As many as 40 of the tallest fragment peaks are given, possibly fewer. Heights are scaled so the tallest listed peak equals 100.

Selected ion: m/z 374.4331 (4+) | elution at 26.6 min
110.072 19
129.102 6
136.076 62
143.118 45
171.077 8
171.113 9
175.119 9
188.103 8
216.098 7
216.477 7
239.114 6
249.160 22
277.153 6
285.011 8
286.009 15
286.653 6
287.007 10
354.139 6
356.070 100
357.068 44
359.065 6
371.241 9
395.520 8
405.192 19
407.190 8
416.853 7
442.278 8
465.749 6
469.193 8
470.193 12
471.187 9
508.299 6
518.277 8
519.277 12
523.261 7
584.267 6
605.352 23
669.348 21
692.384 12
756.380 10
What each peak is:
- 175.119: y1 +R
- 286.653: y4^2 +HM[Oxidation]L
- 669.348: y5 +P
- 756.380: y6 +S
- 171.113: b2 +AV
- 371.241: y3-CH4SO
- 508.299: y4-CH4SO
- 605.352: y5-CH4SO
- 692.384: y6-CH4SO
- 584.267: b6-H2O
- 143.118: a2
- 354.139: internal DTH
- 110.072: imm. H
Matches:
- AVNTDTHSPHM[Oxidation]LR [fairly confident]
Mods: oxidation on M11
Calculated monoisotopic mass: 1493.7045 Da
Precursor mass error: -0.8 ppm
Bonds covered: 5 of 12
From protein: Endopeptidase PepO (pepO, D8DUH8)
Species: Segatella baroniae
Neutral mass: 1493.703 Da
Peptide ends: one end was not made by the enzyme

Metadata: Species sampled: Segatella baroniae B14. Conditions of this sample: strain: B14; material: cells; medium: M2-B. The protease here was trypsin. The instrument was Q Exactive HF, and the fragmentation method was HCD.